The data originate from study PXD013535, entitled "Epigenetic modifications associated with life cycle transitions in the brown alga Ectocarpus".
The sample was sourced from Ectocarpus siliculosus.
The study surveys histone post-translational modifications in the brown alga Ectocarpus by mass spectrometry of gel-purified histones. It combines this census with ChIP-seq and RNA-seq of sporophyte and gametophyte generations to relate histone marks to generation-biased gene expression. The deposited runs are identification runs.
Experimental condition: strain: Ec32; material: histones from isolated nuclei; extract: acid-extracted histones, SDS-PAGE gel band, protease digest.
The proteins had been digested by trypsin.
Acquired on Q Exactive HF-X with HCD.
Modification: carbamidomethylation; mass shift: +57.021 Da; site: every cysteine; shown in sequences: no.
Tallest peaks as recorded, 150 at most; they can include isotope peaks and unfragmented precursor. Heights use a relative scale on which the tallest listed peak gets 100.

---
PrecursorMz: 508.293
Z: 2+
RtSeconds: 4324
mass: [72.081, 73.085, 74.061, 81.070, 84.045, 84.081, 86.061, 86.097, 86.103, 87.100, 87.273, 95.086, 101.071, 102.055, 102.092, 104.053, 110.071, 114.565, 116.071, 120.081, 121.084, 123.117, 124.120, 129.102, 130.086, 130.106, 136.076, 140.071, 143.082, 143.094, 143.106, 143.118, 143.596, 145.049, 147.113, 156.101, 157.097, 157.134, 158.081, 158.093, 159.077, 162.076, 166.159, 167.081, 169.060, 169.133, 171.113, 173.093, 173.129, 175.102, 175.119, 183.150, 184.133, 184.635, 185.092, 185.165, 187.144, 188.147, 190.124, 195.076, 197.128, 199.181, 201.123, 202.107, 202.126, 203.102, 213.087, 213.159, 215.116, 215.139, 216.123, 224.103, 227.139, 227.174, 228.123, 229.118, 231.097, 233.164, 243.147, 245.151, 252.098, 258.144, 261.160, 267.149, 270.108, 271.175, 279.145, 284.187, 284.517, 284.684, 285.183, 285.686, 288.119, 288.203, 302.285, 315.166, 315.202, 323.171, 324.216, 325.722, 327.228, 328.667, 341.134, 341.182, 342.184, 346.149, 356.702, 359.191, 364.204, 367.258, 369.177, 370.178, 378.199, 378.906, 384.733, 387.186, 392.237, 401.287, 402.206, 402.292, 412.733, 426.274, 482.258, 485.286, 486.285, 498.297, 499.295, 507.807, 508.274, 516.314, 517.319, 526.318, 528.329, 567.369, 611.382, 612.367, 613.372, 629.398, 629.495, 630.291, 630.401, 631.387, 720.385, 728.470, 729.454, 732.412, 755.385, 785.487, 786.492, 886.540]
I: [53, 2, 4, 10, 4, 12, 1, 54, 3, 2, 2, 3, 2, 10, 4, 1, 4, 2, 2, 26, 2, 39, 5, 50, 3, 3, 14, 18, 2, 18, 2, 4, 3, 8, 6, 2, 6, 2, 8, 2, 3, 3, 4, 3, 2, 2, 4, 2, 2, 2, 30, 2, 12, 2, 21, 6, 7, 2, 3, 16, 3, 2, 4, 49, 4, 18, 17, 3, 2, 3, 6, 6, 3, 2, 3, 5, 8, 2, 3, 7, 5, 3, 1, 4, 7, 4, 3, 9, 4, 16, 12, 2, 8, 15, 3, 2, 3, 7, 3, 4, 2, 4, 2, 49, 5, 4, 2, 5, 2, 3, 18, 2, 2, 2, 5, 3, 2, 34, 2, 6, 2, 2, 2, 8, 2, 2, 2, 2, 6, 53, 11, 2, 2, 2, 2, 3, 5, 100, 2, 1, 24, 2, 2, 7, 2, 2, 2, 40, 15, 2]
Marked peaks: 175.119 is y1 +R, 288.203 is y2 +L, 401.287 is y3 +L, 516.314 is y4 +D, 629.398 is y5 +L, 315.202 is y5^2, 728.470 is y6 +V, 785.487 is y7 +G, 886.540 is y8 +T, 231.097 is b2 +ET, 288.119 is b3 +G, 387.186 is b4 +V, 158.093 is y1-17, 271.175 is y2-17, 611.382 is y5-18, 612.367 is y5-17, 384.733 is y7-17^2, 213.087 is b2-18, 270.108 is b3-18, 369.177 is b4-18, 482.258 is b5-18, 102.055 is a1, 203.102 is a2, 359.191 is a4, 129.102 is GV-28 internal, 157.097 is GV internal, 159.077 is TG internal, 185.165 is VL-28 internal, 199.181 is LL-28 internal, 201.123 is LD-28 internal, 213.159 is VL internal, 227.174 is LL internal, 229.118 is LD internal, 258.144 is TGV internal, 72.081 is Imm-V, 74.061 is Imm-T, 84.045 is Imm-E-18, 86.097 is Imm-L/I, 73.085 is Imm-V isotope, 87.100 is Imm-L/I isotope, 130.106 is GV-28 internal isotope, 370.178 is b4-18 isotope, 402.292 is y3 isotope, 517.319 is y4 isotope, 630.401 is y5 isotope, 786.492 is y7 isotope
Peptide matches:
1. ETGVLDLLR [99%]
Modified residues: none
Theoretical neutral mass: 1014.5710 Da
Cleavages seen: 8 of 8
Protein match: Uncharacterized protein (Esi_0143_0009, D7FKB3)
Location: 244-252
Measured neutral mass: 1014.571 Da
Stretches of unproven order: none